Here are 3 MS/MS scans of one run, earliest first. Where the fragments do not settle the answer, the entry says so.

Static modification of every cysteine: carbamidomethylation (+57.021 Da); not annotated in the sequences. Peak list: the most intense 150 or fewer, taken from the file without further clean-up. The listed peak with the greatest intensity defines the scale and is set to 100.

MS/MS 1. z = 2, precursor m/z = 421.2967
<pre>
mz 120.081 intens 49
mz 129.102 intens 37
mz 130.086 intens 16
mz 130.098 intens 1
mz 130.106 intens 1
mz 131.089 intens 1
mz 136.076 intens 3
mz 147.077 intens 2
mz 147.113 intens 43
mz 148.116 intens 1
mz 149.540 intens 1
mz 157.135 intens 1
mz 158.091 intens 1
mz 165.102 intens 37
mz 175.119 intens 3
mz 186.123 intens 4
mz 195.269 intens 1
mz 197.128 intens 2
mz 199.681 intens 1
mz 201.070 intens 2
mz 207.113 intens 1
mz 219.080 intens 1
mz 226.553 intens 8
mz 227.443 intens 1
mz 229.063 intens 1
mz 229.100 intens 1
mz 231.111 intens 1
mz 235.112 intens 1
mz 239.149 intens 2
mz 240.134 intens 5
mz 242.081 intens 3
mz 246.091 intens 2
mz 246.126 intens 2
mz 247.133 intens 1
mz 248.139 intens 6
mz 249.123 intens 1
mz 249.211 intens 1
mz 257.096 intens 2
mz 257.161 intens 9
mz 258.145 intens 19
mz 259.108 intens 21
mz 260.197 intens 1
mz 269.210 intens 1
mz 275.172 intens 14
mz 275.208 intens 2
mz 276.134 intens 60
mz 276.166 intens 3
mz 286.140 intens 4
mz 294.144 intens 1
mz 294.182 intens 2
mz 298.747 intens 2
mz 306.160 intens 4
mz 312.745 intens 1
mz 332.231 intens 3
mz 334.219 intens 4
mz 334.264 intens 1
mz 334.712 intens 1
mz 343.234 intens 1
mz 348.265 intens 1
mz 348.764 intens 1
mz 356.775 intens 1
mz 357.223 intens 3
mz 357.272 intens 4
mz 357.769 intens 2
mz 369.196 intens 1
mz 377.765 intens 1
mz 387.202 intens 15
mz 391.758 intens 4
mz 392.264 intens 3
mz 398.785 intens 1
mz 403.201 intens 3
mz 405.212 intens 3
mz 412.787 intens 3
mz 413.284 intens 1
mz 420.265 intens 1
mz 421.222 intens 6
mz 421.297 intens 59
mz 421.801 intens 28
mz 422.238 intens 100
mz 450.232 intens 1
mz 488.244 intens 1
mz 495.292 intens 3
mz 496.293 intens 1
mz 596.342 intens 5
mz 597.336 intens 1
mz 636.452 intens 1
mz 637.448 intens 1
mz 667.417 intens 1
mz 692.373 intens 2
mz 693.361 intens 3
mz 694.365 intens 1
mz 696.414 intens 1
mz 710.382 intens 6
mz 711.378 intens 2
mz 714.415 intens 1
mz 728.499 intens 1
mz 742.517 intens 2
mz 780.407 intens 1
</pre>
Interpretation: no peptide assigned

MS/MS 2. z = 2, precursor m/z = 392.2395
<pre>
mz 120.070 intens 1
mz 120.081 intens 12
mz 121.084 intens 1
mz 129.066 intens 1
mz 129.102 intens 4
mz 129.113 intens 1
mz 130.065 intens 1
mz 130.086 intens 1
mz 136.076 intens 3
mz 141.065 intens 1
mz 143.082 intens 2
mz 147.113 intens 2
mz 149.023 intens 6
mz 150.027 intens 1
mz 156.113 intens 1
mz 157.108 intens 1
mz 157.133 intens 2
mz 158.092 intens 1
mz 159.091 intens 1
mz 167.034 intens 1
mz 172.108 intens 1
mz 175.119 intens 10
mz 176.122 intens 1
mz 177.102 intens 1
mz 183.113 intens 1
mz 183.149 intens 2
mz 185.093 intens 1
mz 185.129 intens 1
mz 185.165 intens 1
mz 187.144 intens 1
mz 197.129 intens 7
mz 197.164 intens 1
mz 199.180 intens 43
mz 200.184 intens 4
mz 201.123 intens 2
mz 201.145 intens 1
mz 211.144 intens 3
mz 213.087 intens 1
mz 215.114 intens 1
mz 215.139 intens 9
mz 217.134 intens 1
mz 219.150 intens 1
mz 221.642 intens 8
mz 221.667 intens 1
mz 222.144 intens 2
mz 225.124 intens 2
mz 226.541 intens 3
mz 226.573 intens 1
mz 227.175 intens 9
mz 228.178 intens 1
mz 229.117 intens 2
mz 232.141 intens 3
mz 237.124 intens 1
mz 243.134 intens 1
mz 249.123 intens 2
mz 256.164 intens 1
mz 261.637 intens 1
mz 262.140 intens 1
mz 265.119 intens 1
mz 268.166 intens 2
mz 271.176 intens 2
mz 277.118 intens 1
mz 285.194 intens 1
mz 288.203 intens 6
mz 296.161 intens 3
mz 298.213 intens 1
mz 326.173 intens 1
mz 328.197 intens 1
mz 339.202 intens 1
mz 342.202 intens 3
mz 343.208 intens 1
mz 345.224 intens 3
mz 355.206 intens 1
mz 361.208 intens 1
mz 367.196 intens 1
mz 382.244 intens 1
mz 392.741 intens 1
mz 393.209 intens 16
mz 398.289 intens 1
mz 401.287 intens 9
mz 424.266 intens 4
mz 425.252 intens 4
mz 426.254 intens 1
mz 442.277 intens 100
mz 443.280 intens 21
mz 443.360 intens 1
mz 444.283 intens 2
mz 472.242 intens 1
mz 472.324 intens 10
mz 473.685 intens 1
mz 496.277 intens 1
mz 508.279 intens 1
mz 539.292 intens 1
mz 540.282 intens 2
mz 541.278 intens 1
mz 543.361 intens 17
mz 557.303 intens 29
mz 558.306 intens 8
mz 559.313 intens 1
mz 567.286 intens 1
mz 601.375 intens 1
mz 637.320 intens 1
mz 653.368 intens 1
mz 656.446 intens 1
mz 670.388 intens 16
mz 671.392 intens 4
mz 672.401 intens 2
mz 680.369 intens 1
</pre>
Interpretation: ILDPLGR
Conf.: highly likely, 95%
Ions assigned: 129.113 R immonium, 157.108 y1-H2O, 158.092 y1-NH3, 175.119 y1, 176.122 y1 isotope, 183.149 PL-CO internal, 185.093 DP-CO internal, 199.180 a2, 200.184 a2 isotope, 201.123 LD-CO internal, 211.144 PL internal, 213.087 DP internal, 215.114 y2-NH3, 221.642 y4²⁺, 222.144 y4²⁺ isotope, 227.175 b2, 228.178 b2 isotope, 229.117 LD internal, 232.141 y2, 268.166 PLG internal, 326.173 LDP internal, 328.197 y3-NH3, 342.202 b3, 343.208 b3 isotope, 345.224 y3, 424.266 y4-H2O, 425.252 y4-NH3, 426.254 y4-NH3 isotope, 442.277 y4, 443.280 y4 isotope, 444.283 y4 2nd isotope, 539.292 y5-H2O, 540.282 y5-NH3, 557.303 y5, 558.306 y5 isotope, 559.313 y5 2nd isotope, 670.388 y6, 671.392 y6 isotope, 672.401 y6 2nd isotope

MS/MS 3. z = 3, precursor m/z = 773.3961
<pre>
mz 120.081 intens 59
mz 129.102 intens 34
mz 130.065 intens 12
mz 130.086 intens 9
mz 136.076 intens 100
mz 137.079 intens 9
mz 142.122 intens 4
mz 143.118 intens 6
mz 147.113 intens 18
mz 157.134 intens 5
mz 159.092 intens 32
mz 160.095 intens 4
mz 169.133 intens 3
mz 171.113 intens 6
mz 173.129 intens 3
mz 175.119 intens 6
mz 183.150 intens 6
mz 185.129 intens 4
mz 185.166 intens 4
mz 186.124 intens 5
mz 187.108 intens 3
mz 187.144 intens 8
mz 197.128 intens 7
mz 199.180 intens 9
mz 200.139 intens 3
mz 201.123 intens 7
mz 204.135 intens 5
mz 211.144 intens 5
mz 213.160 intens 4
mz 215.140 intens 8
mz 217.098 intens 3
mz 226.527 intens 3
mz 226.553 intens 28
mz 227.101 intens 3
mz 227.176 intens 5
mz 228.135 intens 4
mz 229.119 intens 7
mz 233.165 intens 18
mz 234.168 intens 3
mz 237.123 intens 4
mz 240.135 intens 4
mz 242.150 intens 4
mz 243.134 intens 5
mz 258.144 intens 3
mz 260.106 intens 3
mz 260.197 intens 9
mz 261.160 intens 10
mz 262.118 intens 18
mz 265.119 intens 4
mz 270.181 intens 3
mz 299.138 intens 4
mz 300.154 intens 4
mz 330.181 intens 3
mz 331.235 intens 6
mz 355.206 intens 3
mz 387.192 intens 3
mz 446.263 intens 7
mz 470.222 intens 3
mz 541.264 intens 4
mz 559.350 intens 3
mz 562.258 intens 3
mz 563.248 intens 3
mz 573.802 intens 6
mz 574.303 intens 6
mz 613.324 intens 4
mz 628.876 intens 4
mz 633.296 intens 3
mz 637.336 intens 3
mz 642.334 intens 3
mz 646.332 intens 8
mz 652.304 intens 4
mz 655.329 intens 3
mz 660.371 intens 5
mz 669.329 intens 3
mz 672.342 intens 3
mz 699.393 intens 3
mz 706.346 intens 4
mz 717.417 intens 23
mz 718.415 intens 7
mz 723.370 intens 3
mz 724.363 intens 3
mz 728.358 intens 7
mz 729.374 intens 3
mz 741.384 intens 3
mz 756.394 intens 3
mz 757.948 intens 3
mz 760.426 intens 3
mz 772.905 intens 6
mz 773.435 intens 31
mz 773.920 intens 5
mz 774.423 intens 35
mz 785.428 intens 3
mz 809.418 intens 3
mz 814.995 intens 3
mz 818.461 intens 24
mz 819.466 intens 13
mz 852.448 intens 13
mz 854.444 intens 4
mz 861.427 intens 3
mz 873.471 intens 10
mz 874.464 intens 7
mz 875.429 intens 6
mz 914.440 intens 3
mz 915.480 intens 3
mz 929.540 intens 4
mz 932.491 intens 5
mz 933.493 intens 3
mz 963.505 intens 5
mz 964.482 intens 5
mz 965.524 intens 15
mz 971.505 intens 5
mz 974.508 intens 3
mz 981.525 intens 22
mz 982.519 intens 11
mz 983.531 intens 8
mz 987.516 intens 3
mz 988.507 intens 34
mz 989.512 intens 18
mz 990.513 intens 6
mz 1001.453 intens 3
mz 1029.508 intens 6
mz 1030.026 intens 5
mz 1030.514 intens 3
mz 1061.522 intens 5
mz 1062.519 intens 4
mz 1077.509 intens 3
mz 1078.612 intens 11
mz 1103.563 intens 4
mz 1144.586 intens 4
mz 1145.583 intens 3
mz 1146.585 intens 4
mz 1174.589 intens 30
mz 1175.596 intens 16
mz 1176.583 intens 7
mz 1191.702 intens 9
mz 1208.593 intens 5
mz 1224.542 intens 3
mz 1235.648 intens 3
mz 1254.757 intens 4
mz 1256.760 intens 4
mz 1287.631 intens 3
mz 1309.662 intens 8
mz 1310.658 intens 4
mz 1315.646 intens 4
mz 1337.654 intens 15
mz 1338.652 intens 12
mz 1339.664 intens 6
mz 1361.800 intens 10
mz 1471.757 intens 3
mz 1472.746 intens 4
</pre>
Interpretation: IFIDRLDDWYYTGTIDAIK
Conf.: almost certain, 99%
Ions assigned: 120.081 F immonium, 129.102 y1-H2O, 130.086 y1-NH3, 136.076 Y immonium, 137.079 Y immonium isotope, 147.113 y1, 157.134 AI-CO internal, 159.092 W immonium, 160.095 W immonium isotope, 185.129 AI internal, 187.144 TI-CO internal, 197.128 TI-H2O internal, 201.123 ID-CO internal, 215.140 TI internal, 229.119 ID internal, 233.165 a2, 234.168 a2 isotope, 237.123 YT-CO internal, 260.197 y2, 261.160 b2, 265.119 YT internal, 300.154 IDA internal, 331.235 y3, 446.263 y4, 559.350 y5, 669.329 b10²⁺, 717.417 y7, 718.415 y7 isotope, 818.461 y8, 819.466 y8 isotope, 963.505 y9-H2O, 981.525 y9, 988.507 b8, 989.512 b8 isotope, 990.513 b8 2nd isotope, 1029.508 y17²⁺, 1144.586 y10, 1145.583 y10 isotope, 1146.585 y10 2nd isotope, 1174.589 b9, 1175.596 b9 isotope, 1309.662 a10, 1310.658 a10 isotope, 1337.654 b10, 1338.652 b10 isotope, 1339.664 b10 2nd isotope

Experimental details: The material is from Fervidobacterium pennivorans DSM 9078. Conditions of this sample: strain: DSM 9078; genome: CP003260. Digest: trypsin. For these measurements the instrument was Orbitrap Exploris 480.